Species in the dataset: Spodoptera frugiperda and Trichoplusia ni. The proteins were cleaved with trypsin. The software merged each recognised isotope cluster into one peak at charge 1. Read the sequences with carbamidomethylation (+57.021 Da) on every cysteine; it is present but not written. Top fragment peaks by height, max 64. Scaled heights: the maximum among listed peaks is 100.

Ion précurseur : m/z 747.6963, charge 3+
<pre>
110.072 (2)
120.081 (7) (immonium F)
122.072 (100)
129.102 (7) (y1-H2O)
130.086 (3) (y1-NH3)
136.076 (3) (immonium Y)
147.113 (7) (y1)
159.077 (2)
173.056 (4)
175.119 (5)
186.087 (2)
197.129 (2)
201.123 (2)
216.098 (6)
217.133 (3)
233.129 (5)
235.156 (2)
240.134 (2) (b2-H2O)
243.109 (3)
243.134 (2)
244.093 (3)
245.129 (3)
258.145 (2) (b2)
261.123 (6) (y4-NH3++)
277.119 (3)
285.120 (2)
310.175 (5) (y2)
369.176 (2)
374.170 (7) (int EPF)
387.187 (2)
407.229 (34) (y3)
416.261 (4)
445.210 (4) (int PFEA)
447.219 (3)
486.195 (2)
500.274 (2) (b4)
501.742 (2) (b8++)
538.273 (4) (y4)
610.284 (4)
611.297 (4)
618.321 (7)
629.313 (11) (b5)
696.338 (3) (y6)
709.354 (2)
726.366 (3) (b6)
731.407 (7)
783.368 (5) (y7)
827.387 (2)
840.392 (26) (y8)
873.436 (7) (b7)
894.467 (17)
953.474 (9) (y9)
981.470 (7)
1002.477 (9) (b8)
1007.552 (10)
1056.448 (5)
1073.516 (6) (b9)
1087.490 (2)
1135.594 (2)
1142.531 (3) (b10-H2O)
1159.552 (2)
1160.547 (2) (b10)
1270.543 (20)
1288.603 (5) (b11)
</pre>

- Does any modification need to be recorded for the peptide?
  The answer is no.

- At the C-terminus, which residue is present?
  Lysine [K].

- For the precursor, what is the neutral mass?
  2240.067 Da. Working: subtract the proton mass 1.00728 from the m/z, then multiply by 3.

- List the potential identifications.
  KELEEPFEASQIGSSAMPYK, near certain

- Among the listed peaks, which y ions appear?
  y1, y2, y3, y4, y6, y7, y8 and y9.

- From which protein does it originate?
  Adenylosuccinate lyase (LOC118264822, A0A9R0EGT9, Spodoptera frugiperda), residues 281 to 300; number of other genes with the same peptide: 1.

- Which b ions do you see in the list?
  b2, b4, b5, b6, b7, b8, b9, b10 and b11.